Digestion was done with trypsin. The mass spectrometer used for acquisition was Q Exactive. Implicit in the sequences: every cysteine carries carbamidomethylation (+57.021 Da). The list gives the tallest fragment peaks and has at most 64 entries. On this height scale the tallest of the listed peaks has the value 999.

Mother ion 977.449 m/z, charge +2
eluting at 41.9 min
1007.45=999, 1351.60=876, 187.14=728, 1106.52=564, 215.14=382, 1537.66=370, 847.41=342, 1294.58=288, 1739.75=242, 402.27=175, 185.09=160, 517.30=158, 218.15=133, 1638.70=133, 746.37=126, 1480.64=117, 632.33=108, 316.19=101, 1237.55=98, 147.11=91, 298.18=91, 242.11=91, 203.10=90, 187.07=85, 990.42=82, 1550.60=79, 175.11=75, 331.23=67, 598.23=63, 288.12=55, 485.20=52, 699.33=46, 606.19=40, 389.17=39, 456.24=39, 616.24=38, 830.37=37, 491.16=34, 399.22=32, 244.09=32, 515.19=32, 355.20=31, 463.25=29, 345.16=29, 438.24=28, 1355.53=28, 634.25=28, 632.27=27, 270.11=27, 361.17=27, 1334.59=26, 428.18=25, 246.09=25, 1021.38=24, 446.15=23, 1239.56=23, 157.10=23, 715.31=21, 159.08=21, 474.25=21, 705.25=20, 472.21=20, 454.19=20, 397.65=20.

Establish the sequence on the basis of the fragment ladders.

At charge 2+, a precursor m/z of 977.449 gives a neutral mass of 1952.883 Da.

Starting from water plus a proton (19.018), the y series reads from the C-terminus:
y1 147.11: +128.09 = K
y2 218.15: +71.04 = A
y3 331.23: +113.08 = L/I
y4 402.27: +71.04 = A
y5 517.30: +115.03 = D
y6 632.33: +115.03 = D
y7 746.37: +114.04 = N
y8 847.41: +101.04 = T
y9 1007.45: +160.04 = C(+57.02)
y10 1106.52: +99.07 = V
y11 1237.55: +131.03 = M
y12 1294.58: +57.03 = G
y13 1351.60: +57.02 = G
y14 1480.64: +129.04 = E
y15 1537.66: +57.02 = G
y16 1638.70: +101.04 = T
y17 1739.75: +101.05 = T
The last y ion falls 214.14 short of MH+, which corresponds to a gap that could be L/I + T

b ladder, starting at 1.007 for a proton, read from the N-terminus:
b2 215.14: +214.13 = a gap that could be L/I + T
b3 316.19: +101.05 = T
b5 474.25: +158.06 = a gap that could be A + S, or G + T

Reading, N- to C-terminus: <214.13>TTGEGGMVCTNDDALAK (unresolved stretches are given as masses). L is written for L/I.

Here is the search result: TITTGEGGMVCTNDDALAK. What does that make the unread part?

214.13 Da is TI, whose residues add up to 214.132.
The whole peptide comes to 1952.882 Da, against 1952.883 measured.

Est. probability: 99%
Assigned peaks: 147.11: y1, 218.15: y2, 331.23: y3, 402.27: y4, 517.30: y5, 632.33: y6, 746.37: y7, 847.41: y8, 1007.45: y9, 1106.52: y10, 1237.55: y11, 1294.58: y12, 1351.60: y13, 1480.64: y14, 1537.66: y15, 1638.70: y16, 1739.75: y17, 215.14: b2, 316.19: b3, 474.25: b5, 990.42: y9-NH3, 298.18: b3-H2O, 399.22: b4-H2O, 456.24: b5-H2O, 699.33: b8-H2O, 830.37: b9-H2O, 187.14: a2, 159.08: int TG, 175.11: int TT-CO, 185.09: int TT-H2O, 187.07: int GE, 203.10: int TT, 244.09: int GEG, 246.09: int GGM, 270.11: int TGE-H2O, 288.12: int TGE, 345.16: int GGMV, 389.17: int TTGE, 446.15: int TNDD, 491.16: int CTND